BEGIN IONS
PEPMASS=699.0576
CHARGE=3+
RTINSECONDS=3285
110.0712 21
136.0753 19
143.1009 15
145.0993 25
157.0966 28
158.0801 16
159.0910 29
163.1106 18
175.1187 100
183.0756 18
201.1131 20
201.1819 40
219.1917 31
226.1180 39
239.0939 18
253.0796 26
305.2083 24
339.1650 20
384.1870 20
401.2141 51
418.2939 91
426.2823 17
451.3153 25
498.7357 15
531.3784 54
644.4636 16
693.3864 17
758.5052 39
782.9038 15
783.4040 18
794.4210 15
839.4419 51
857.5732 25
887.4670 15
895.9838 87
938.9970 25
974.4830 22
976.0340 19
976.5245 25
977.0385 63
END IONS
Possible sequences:
#1 [iTRAQ8plex]-IIINVIESGSQTLPER, carrying a sodium ion in place of a proton (+21.982 Da) at an undetermined site, probability 0.90
Taxon: Penaeus vannamei
Annotation:
175.1187 y1
201.1131 y3^2
384.1870 y3-NH3
401.2141 y3
418.2939 b1
531.3784 b2
644.4636 b3
693.3864 precursor-NH3^3
758.5052 b4
782.9038 y14^2
783.4040 y14^2+i
839.4419 y15^2
857.5732 b5
887.4670 y8
974.4830 y9

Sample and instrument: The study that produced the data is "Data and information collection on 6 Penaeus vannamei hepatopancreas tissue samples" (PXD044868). Species of origin: Penaeus vannamei. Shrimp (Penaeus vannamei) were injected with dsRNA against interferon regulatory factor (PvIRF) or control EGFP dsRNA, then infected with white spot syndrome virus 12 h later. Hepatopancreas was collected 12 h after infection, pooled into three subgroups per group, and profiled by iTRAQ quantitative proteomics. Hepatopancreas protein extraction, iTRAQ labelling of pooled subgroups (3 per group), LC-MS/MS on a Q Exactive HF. Protein digestion was performed with trypsin. Instrument: Q Exactive HF.